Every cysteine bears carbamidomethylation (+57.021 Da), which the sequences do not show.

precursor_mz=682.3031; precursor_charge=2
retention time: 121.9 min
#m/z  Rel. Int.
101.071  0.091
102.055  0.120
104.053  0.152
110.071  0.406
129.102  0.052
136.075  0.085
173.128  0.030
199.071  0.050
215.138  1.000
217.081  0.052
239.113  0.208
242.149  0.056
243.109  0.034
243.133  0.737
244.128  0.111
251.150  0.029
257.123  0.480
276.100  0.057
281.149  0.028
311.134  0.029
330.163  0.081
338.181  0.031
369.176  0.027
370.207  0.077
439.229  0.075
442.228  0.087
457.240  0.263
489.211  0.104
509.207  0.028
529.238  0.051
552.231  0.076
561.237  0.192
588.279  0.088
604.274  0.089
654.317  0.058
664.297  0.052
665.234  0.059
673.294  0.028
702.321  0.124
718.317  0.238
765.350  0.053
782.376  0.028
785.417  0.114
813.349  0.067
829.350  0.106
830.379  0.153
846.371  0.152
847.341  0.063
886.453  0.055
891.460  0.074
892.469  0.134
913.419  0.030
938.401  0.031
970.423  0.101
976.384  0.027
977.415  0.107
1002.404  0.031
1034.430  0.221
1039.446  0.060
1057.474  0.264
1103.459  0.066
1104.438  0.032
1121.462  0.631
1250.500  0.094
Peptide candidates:
1. LESGM[Oxidation]QNMSIHT (fair, 75%)
2. LESGMQNM[Oxidation]SIHT (speculative, 20%)
The peaks do not settle the modification site.
Protein: Keratin, type II cytoskeletal 8 (KRT8, P05787)
Fragment annotation (best match): 257.123 is y(2) | 370.207 is y(3) | 457.240 is y(4) | 588.279 is y(5) | 702.321 is y(6) | 830.379 is y(7) | 977.415 is y(8) | 489.211 is y(8)^2+ | 1034.430 is y(9) | 1121.462 is y(10) | 561.237 is y(10)^2+ | 1250.500 is y(11) | 243.133 is b(2) | 330.163 is b(3) | 102.055 is y(1)-H2O | 239.113 is y(2)-H2O | 439.229 is y(4)-H2O | 813.349 is y(7)-NH3 | 913.419 is y(8)-CH4SO | 509.207 is y(9)-NH3^2+ | 1057.474 is y(10)-CH4SO | 1103.459 is y(10)-H2O | 1104.438 is y(10)-NH3 | 529.238 is y(10)-CH4SO^2+ | 552.231 is y(10)-H2O^2+ | 369.176 is b(4)-H2O | 976.384 is b(9)-H2O | 215.138 is a(2) | 673.294 is prec-H2O^2+ | 199.071 is internal ES-H2O | 217.081 is internal ES | 243.109 is internal QN | 251.150 is internal IH | 276.100 is internal M[Oxidation]Q | 338.181 is internal SIH | 101.071 is immonium Q | 104.053 is immonium M | 110.071 is immonium H

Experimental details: The sample was prepared from Homo sapiens. Sample conditions: fraction: 02. Which fragmentation method? HCD.